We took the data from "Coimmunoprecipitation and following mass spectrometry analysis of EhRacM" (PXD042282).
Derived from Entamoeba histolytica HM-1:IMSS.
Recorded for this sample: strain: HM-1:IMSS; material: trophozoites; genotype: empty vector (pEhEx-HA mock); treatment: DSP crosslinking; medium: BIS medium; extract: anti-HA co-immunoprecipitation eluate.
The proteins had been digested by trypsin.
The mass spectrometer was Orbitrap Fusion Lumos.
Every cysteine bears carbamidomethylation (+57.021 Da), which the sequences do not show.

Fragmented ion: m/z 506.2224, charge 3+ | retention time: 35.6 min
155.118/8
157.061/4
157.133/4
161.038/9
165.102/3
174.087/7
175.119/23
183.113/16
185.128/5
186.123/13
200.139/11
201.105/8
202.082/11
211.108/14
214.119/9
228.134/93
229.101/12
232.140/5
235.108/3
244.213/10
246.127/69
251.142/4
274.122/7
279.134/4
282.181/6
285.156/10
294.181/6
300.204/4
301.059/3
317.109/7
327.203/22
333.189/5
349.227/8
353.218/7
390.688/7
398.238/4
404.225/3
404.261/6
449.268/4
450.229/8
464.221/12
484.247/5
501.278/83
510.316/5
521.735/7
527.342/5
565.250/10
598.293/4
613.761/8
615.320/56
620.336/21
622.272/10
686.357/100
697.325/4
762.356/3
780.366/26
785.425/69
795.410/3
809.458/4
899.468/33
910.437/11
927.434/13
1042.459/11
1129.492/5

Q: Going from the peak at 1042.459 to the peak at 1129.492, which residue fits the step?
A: A residue mass of 87.032, that of serine (S), matches the observed gap of 87.033.

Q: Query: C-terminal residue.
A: Arginine (R).

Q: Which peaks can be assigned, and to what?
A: {"175.119": "y1", "246.127": "a2", "274.122": "b2", "317.109": "int NSD", "390.688": "y6²⁺", "404.261": "y3", "464.221": "y7²⁺", "521.735": "y8²⁺", "565.250": "y9²⁺", "613.761": "y10-NH3²⁺", "620.336": "y5", "622.272": "y10²⁺", "762.356": "y6-H2O", "780.366": "y6", "927.434": "y7", "1042.459": "y8", "1129.492": "y9"}

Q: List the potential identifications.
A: CINSDFCDTTKR
Confidence: 99%
Could also be: none found
Likely co-fragmented peptide: INVANPATGR (2+, m/z 506.78): b2 228.134, y2 232.140, b3 327.203, y3 333.189, b4 398.238, y4 404.225, y5 501.278, y6 615.320, y7 686.357, y8 785.425, y9 899.468